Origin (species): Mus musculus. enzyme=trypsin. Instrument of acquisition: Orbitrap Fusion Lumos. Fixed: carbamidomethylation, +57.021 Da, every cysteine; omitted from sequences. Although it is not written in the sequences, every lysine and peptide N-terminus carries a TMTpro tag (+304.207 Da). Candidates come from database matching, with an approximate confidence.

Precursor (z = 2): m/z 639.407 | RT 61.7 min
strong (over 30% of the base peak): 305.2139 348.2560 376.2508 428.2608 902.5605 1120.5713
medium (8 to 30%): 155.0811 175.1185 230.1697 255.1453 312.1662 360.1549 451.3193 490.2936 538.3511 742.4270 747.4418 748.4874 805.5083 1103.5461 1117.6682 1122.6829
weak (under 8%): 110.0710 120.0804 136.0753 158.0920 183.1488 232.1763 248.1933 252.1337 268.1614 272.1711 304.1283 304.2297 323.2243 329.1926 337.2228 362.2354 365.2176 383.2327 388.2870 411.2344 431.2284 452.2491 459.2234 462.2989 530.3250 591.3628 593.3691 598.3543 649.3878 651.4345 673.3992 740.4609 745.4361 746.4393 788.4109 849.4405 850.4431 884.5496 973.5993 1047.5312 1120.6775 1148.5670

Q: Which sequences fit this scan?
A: APGPLSK
Est. probability: 0.99
Other candidates: none

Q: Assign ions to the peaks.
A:
252.1337 internal PGP
305.2139 intact tag
348.2560 a1+
365.2176 internal PGPL
376.2508 b1+
451.3193 y1+
452.2491 internal PGPLS
530.3250 b3+
538.3511 y2+
651.4345 y3+
740.4609 b5+
748.4874 y4+
805.5083 y5+
884.5496 y6-H2O+
902.5605 y6+

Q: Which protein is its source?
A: Transcription intermediary factor 1-beta (Trim28, Q62318), residues 429 to 435.

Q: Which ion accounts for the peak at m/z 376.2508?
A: m/z 376.2508 is due to b1+, that is, the first residue (A), charge 1+.

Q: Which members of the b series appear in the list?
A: b1, b3 and b5.

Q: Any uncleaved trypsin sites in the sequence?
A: Missed cleavages: none.